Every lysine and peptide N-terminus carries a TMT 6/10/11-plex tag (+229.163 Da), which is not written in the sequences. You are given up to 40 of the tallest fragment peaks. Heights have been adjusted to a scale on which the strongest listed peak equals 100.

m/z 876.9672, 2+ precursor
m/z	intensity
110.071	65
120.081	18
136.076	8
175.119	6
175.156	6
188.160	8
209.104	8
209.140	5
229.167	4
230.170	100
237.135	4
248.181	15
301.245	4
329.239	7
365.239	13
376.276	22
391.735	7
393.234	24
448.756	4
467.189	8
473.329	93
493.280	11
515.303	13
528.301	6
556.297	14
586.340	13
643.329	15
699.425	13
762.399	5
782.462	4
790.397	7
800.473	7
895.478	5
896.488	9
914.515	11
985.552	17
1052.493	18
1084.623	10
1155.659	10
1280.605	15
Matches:
* YYSFFDLDPK	0.99
Mods: only the fixed ones
Formula: C80[13C]8H123N13[15N]2O22
Mass error: +1.3 ppm
Share of listed intensity explained: 57%
Bonds covered: 7 of 9
Protein's organism: Homo sapiens
Observed mass: 1751.920 Da
Stretches of unproven order: F5-D6, L7-D8
Interpreted peaks: 120.081 imm F | 136.076 imm Y | 230.170 intact tag | 365.239 a1+ | 376.276 y1+ | 393.234 b1+ | 473.329 y2+ | 528.301 a2+ | 556.297 b2+ | 643.329 b3+ | 762.399 a4+ | 790.397 b4+ | 1052.493 b6+ | 1280.605 b8+

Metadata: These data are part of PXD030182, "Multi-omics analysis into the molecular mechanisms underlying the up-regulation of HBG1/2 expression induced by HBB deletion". Taxon: Homo sapiens. The sample: strain: HUDEP2; material: cells; mixed conditions: wild type and HBB knockout. Proteins were digested with trypsin. The instrument in this experiment was LTQ Orbitrap; ions were fragmented by HCD.